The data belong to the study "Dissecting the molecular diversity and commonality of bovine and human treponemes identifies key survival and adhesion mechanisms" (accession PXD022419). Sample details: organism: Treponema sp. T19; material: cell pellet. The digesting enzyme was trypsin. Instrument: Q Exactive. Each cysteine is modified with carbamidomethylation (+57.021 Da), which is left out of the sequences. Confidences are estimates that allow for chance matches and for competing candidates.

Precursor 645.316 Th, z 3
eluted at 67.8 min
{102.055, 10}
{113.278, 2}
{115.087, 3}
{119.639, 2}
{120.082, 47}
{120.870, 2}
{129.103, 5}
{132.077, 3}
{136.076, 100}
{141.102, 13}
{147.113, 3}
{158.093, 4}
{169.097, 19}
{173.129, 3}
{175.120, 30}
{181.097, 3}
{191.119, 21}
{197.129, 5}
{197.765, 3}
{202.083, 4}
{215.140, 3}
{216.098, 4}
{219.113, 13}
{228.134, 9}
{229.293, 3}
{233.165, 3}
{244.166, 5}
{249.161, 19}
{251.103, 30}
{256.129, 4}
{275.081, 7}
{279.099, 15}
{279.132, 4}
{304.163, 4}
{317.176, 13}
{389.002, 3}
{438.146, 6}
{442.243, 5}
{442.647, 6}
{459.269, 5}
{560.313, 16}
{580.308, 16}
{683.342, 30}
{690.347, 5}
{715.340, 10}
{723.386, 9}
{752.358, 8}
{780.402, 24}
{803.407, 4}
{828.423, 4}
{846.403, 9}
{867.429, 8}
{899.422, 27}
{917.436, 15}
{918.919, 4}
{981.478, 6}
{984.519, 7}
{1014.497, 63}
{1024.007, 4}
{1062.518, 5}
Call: AFINCYIANSGYTNVAR [99%]
Theoretical neutral mass: 1932.9152 Da | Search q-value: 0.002 | Protein: Glutaconate CoA-transferase subunit A (HMPREF9195_01431, A0AA87NU66) | Location: 69-85
Explained peaks:
Imm-Y	136.076
Imm-F	120.082
y1	175.120
y7	780.402
a2	191.119
y5	560.313
b2	219.113
IN internal	228.134
y6	723.386
y8	867.429
NC internal	275.081
y9	981.478
NCY internal	438.146
y4	459.269
y4-NH3	442.243
y1-NH3	158.093
NS internal	202.083
TN internal	216.098